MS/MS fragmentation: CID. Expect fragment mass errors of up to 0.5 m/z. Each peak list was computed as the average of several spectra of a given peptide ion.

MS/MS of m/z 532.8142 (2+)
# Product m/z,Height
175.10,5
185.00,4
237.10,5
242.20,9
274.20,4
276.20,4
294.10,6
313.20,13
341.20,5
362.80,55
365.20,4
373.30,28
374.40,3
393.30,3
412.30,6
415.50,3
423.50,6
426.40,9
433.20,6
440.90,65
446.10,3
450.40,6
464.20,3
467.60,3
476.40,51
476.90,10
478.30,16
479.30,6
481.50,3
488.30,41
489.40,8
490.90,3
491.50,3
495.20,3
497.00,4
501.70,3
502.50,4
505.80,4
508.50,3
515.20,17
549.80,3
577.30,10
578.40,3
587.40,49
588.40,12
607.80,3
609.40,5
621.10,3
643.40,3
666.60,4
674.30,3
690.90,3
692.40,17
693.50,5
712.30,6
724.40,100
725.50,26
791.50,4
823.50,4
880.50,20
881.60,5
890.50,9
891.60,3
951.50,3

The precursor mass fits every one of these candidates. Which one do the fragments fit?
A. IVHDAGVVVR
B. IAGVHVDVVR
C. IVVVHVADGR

(B)
Ion types: b and y; matched: 10 for A, 23 for B and 7 for C.

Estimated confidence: almost certain, 99%
Identified fragments: {"y1": 175.10, "b3": 242.20, "y2": 274.20, "a4": 313.20, "b4": 341.20, "y6^2": 362.80, "y3": 373.30, "y3 M+1": 374.40, "y7^2": 412.30, "y8^2": 440.90, "y9^2": 476.40, "b5": 478.30, "b5 M+1": 479.30, "y4": 488.30, "y4 M+1": 489.40, "b6": 577.30, "b6 M+1": 578.40, "y5": 587.40, "y5 M+1": 588.40, "b7-H2O": 674.30, "b7": 692.40, "b7 M+1": 693.50, "y6": 724.40, "y6 M+1": 725.50, "b8": 791.50, "y7": 823.50, "y8": 880.50, "y8 M+1": 881.60, "b9": 890.50, "b9 M+1": 891.60, "y9": 951.50}